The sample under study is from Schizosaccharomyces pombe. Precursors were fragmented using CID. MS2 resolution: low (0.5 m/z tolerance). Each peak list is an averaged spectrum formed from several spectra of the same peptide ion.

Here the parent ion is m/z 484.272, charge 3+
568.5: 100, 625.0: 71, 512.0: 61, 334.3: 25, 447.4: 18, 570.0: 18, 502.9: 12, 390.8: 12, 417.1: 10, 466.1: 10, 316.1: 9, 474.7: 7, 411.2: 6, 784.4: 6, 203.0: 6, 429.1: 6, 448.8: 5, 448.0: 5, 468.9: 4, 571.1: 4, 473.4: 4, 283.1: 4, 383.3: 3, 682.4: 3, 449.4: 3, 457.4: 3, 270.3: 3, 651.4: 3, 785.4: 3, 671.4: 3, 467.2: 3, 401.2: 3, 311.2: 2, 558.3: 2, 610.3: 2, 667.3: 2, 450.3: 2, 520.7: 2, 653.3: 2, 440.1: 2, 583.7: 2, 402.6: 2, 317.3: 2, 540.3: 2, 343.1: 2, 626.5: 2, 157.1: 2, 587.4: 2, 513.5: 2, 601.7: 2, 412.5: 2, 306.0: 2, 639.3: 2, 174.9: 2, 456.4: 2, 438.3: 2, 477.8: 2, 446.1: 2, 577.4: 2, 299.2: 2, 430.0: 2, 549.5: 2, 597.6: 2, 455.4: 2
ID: SDILELLGAHVQR
Estimated confidence: 99%
Intensity explained: 71%; Backbone bonds with an ion: 8 of 12; Protein: Cysteine synthase 2 (cys12, P87131); Organism: Schizosaccharomyces pombe; Order not shown by the fragments: A9-R13
Ions assigned:
568.5: 100 (y_10++), 625.0: 71 (y_11++), 512.0: 61 (y_9++), 334.3: 25 (y_6++), 447.4: 18 (y_8++), 570.0: 18 (?), 502.9: 12 (y_9-H2O++), 390.8: 12 (y_7++), 417.1: 10 (y_11+++), 466.1: 10 (?), 316.1: 9 (b_3+), 474.7: 7 (?), 411.2: 6 (?), 784.4: 6 (b_7+), 203.0: 6 (b_2+), 429.1: 6 (b_4+), 448.8: 5 (?), 448.0: 5 (?), 468.9: 4 (?), 571.1: 4 (?), 473.4: 4 (?), 283.1: 4 (?), 383.3: 3 (?), 682.4: 3 (y_12++), 449.4: 3 (?), 457.4: 3 (?), 270.3: 3 (?), 651.4: 3 (?), 785.4: 3 (b_7+ iso1), 671.4: 3 (b_6+), 467.2: 3 (?), 401.2: 3 (?), 311.2: 2 (?), 558.3: 2 (b_5+), 610.3: 2 (y_5+), 667.3: 2 (y_6+), 450.3: 2 (?), 520.7: 2 (?), 653.3: 2 (?), 440.1: 2 (?), 583.7: 2 (?), 402.6: 2 (?), 317.3: 2 (?), 540.3: 2 (?), 343.1: 2 (?), 626.5: 2 (?), 157.1: 2 (?), 587.4: 2 (?), 513.5: 2 (?), 601.7: 2 (?), 412.5: 2 (?), 306.0: 2 (?), 639.3: 2 (?), 174.9: 2 (?), 456.4: 2 (?), 438.3: 2 (?), 477.8: 2 (?), 446.1: 2 (?), 577.4: 2 (?), 299.2: 2 (?), 430.0: 2 (b_4+ iso1), 549.5: 2 (?), 597.6: 2 (?), 455.4: 2 (?)